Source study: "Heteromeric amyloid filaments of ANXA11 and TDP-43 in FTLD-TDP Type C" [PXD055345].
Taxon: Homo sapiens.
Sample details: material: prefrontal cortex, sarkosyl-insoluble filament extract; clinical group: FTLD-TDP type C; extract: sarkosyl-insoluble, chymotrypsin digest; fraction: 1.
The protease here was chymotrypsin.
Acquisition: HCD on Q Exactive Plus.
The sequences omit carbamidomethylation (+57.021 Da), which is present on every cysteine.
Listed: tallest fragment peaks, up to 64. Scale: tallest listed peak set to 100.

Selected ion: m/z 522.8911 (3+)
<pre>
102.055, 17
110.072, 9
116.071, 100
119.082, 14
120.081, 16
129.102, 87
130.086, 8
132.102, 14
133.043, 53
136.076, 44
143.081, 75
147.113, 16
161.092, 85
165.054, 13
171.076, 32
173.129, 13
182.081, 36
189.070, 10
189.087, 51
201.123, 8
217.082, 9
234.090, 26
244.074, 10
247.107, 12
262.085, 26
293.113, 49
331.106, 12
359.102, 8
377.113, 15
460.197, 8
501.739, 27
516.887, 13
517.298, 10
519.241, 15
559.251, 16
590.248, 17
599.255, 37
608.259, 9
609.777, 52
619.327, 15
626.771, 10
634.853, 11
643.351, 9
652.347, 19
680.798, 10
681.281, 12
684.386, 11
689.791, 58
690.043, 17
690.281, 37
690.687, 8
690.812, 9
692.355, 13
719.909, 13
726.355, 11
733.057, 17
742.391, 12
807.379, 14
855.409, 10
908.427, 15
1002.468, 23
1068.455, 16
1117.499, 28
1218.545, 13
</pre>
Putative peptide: STCTDFERMKEY - 0.99
Formula: C65H99N17O24S2; Intensity explained: 51%; Backbone bonds with an ion: 7 of 11; Species: Homo sapiens; Observed mass: 1565.651 Da
Peak identities: 182.081 [y1]; 726.355 [y5]; 855.409 [y6]; 1002.468 [y7]; 501.739 [y7 2+]; 1117.499 [y8]; 559.251 [y8 2+]; 1218.545 [y9]; 609.777 [y9 2+]; 689.791 [y10 2+]; 460.197 [y10 3+]; 189.087 [b2]; 293.113 [y2-H2O]; 681.281 [y10-NH3 2+]; 171.076 [b2-H2O]; 331.106 [b3-H2O]; 161.092 [a2]; 516.887 [parent-H2O 3+]; 217.082 [internal TD]; 234.090 [internal TC-CO]; 244.074 [internal TC-H2O]; 262.085 [internal TC]; 359.102 [internal CTD-H2O]; 377.113 [internal CTD]; 102.055 [immonium E]; 120.081 [immonium F]; 133.043 [immonium C(cam)]; 136.076 [immonium Y]